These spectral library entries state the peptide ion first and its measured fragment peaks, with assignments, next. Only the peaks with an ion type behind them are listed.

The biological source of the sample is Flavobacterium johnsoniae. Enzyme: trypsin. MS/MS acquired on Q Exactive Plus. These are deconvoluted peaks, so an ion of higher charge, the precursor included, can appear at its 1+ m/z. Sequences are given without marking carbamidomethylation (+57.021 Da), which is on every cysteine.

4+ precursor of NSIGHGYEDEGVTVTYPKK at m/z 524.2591
pk 147.112 34 y1+
pk 174.087 10 a2+
pk 202.083 15 b2+
pk 275.208 13 y2+
pk 302.096 10 internal-DEG
pk 372.260 100 y3+
pk 535.322 20 y4+
pk 636.371 97 y5+
pk 735.441 44 y6+
pk 836.487 98 y7+
pk 1159.466 12 b11+
Match confidence: 0.99